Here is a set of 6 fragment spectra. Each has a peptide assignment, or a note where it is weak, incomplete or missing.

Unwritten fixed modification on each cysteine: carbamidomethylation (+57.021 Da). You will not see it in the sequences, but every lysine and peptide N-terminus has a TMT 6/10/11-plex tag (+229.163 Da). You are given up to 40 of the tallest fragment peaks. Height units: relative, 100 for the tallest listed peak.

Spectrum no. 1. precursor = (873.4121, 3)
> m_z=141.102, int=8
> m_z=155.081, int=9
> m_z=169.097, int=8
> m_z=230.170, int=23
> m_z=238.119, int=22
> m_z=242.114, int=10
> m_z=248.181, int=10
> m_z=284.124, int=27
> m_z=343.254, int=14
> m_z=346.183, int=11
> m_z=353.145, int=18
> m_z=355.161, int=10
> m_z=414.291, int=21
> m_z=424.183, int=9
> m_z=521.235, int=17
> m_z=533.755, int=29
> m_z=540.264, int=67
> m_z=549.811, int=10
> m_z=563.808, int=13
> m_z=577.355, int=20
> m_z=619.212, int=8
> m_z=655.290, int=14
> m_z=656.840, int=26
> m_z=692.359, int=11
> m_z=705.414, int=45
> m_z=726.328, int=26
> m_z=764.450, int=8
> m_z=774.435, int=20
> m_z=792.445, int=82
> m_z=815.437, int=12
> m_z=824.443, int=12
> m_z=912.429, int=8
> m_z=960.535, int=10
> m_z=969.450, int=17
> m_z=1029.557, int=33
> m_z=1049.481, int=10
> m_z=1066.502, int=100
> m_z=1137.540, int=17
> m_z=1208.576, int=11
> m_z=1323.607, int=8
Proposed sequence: IAYQSPAS[Phospho]PADAAPGSVAN[Deamidated]GHGGGR [strong, 90%]
Modified residues: phosphorylation on S8 and deamidation on N19 | Intensity explained: 81%
Peak annotations: 141.102 [internal PA-CO], 155.081 [internal PG], 169.097 [internal PA], 230.170 [whole tag], 242.114 [internal PGS], 284.124 [internal PAD], 343.254 [b1], 346.183 [y4], 355.161 [internal PADA], 414.291 [b2], 533.755 [y12²⁺], 540.264 [y6], 577.355 [b3], 619.212 [internal PAS[Phospho]PAD], 655.290 [y7], 705.414 [b4], 726.328 [y8], 764.450 [a5], 774.435 [b5-H2O], 792.445 [b5], 912.429 [y10], 960.535 [b7], 969.450 [y11], 1029.557 [b8-H3PO4], 1049.481 [y12-NH3], 1066.502 [y12], 1137.540 [y13], 1208.576 [y14], 1323.607 [y15]

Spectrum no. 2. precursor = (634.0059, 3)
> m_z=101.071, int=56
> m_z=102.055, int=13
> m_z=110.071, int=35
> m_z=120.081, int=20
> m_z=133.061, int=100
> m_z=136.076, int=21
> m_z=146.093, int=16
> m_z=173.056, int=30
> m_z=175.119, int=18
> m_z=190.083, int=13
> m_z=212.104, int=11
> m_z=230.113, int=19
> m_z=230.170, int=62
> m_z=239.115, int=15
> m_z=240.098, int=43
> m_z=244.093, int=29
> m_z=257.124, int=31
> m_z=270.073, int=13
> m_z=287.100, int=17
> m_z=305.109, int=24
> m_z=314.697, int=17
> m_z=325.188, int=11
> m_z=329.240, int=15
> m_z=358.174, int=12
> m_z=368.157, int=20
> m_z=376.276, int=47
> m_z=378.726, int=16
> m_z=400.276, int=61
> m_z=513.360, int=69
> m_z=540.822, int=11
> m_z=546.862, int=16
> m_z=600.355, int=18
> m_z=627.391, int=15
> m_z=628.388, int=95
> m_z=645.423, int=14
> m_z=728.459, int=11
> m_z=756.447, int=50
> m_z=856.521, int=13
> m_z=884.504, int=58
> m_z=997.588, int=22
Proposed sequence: VAIDQQLTQQQLN[Deamidated]GN [strong, 85%]
Modified residues: deamidation on N13 | Intensity explained: 66%
Peak annotations: 101.071 [imm(Q)], 133.061 [y1], 173.056 [y2-NH3], 190.083 [y2], 212.104 [internal TQ-H2O], 230.113 [internal TQ], 230.170 [whole tag], 244.093 [internal DQ], 257.124 [internal QQ], 287.100 [y3-H2O], 305.109 [y3], 329.240 [b1], 358.174 [internal TQQ], 400.276 [b2], 513.360 [b3], 628.388 [b4], 756.447 [b5], 884.504 [b6], 997.588 [b7]

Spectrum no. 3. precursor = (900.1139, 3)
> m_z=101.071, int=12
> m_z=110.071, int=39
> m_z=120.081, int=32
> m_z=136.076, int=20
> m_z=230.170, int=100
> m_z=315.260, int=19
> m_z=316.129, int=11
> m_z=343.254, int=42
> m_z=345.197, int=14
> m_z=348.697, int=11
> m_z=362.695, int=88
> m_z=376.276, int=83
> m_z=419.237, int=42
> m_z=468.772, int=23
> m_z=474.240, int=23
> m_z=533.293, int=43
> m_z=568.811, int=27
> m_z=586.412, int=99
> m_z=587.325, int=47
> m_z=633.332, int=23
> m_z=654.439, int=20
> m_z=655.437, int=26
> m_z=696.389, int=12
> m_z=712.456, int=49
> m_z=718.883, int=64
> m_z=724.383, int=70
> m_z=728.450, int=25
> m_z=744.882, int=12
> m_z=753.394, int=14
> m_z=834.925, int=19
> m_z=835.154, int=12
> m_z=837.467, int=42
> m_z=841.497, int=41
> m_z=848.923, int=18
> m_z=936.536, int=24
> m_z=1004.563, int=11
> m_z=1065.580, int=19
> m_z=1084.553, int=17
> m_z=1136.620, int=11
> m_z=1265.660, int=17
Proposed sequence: DELHIIEAEAMNYEGS[Phospho]PIK as its M+1 isotope [strong, 95%]
Modified residues: phosphorylation on S16 | Intensity explained: 61%
Peak annotations: 110.071 [imm(H)], 136.076 [imm(Y)], 230.170 [whole tag], 345.197 [b1], 362.695 [b4²⁺], 376.276 [y1], 419.237 [b5²⁺], 474.240 [b2], 586.412 [y3], 587.325 [b3], 655.437 [y4-H3PO4], 696.389 [a4], 712.456 [y5-H3PO4], 724.383 [b4], 837.467 [b5], 841.497 [y6-H3PO4], 1004.563 [y7-H3PO4]

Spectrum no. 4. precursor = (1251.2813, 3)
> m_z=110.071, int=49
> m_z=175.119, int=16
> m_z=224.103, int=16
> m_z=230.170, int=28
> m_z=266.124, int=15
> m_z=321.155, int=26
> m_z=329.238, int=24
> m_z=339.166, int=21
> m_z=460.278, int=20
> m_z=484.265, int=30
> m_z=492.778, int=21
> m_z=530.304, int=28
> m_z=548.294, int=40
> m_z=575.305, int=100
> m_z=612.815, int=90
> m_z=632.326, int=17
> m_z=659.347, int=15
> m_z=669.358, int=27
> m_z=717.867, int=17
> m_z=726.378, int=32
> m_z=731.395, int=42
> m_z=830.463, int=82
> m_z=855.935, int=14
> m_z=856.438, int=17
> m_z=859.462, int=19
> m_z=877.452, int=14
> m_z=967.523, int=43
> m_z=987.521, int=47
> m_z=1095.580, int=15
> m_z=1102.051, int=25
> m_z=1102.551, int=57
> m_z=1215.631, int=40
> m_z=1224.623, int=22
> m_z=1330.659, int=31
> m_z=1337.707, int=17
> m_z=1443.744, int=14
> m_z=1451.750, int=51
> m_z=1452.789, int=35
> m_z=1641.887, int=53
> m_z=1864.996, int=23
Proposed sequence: VMN[Deamidated]GVVHQELNPGPS[Phospho]PGSPTLDIDQSIEQLNR [strong, 90%]
Modified residues: deamidation on N3 and phosphorylation on S15 | Intensity explained: 85%
Peak annotations: 110.071 [imm(H)], 175.119 [y1], 230.170 [whole tag], 266.124 [internal HQ], 329.238 [b1], 339.166 [internal PGSP], 460.278 [b2], 484.265 [b7²⁺], 530.304 [y4], 548.294 [b8²⁺], 575.305 [b3], 612.815 [b9²⁺], 632.326 [b4], 659.347 [y5], 669.358 [b10²⁺], 717.867 [b11-NH3²⁺], 726.378 [b11²⁺], 731.395 [b5], 830.463 [b6], 855.935 [y15-H2O²⁺], 856.438 [y15-H2O²⁺+i], 859.462 [y7], 967.523 [b7], 987.521 [y8], 1095.580 [b8], 1102.051 [y21-H3PO4²⁺], 1102.551 [y9], 1215.631 [y10], 1224.623 [b9], 1330.659 [y11], 1337.707 [b10], 1443.744 [y12], 1451.750 [b11]

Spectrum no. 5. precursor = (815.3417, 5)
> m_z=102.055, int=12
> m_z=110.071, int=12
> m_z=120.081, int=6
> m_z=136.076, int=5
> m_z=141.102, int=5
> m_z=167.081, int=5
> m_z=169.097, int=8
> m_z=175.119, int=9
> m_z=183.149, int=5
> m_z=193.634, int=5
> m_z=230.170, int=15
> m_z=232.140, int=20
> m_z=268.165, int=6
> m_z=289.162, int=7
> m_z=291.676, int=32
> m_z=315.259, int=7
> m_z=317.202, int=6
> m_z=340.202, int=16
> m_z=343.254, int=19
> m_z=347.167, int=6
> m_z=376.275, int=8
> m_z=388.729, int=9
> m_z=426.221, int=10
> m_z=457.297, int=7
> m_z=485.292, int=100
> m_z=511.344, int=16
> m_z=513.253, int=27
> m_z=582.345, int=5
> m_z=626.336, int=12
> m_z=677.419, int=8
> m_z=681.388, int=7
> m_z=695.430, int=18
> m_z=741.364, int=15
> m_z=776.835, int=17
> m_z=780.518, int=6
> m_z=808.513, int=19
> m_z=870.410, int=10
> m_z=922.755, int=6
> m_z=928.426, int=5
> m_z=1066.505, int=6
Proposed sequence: LPAPSLPLM[Oxidation]MEGNGN[Deamidated]GHEHCS[Phospho]DCENEEDISHNR [very weak, 35%] / LPAPSLPLM[Oxidation]MEGN[Deamidated]GNGHEHCS[Phospho]DCENEEDISHNR [very weak, 30%] / LPAPSLPLM[Oxidation]MEGNGNGHEHCS[Phospho]DCENEEDISHNR as its M+1 isotope [very weak, 10%] / LPAPSLPLMM[Oxidation]EGNGNGHEHCS[Phospho]DCENEEDISHNR as its M+1 isotope [very weak, 10%]
Peak annotations (best match): 102.055 [imm(E)], 110.071 [imm(H)], 175.119 [y1], 230.170 [whole tag], 289.162 [y2], 315.259 [a1], 343.254 [b1], 426.221 [y3], 511.344 [b3], 513.253 [y4], 626.336 [y5], 677.419 [b5-H2O], 695.430 [b5], 741.364 [y6], 780.518 [a6], 808.513 [b6], 870.410 [y7]

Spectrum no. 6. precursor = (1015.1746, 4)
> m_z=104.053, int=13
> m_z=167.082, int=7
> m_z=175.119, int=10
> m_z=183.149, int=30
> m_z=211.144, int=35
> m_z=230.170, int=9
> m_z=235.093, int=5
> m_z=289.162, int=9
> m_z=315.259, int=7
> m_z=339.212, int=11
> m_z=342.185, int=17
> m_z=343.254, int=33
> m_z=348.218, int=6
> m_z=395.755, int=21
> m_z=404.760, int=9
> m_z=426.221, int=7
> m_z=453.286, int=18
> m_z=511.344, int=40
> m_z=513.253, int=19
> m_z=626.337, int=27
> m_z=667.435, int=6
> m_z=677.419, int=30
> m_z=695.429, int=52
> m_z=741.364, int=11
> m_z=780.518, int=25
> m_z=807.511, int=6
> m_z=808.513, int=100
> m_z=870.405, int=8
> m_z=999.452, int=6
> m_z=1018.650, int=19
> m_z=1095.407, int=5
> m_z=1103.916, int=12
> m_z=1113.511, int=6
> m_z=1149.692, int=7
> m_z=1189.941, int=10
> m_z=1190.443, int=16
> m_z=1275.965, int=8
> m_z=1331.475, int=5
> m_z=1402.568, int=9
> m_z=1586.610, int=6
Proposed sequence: LPAPSLPLMMEGNGN[Deamidated]GHEHCS[Phospho]DCENEEDISHNR as its M+1 isotope [moderate, 75%] / LPAPSLPLMMEGN[Deamidated]GNGHEHCS[Phospho]DCENEEDISHNR as its M+1 isotope [very weak, 10%]
Peak annotations (best match): 104.053 [imm(M)], 175.119 [y1], 183.149 [internal LP-CO], 211.144 [internal LP], 230.170 [whole tag], 289.162 [y2], 315.259 [a1], 342.185 [internal PLM], 343.254 [b1], 426.221 [y3], 511.344 [b3], 513.253 [y4], 626.337 [y5], 667.435 [a5], 677.419 [b5-H2O], 695.429 [b5], 741.364 [y6], 780.518 [a6], 808.513 [b6], 870.405 [y7], 999.452 [y8], 1018.650 [b8], 1103.916 [y18-H3PO4²⁺], 1149.692 [b9], 1189.941 [y20-H3PO4²⁺], 1190.443 [y20-H3PO4²⁺+i], 1402.568 [y11], 1586.610 [y13-H3PO4]

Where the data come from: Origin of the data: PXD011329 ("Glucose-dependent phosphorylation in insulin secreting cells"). This one is from Rattus norvegicus. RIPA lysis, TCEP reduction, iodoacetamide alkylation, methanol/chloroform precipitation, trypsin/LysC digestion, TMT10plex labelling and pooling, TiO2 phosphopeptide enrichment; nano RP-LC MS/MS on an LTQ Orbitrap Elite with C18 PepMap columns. Digested with trypsin. The data come from LTQ Orbitrap Elite.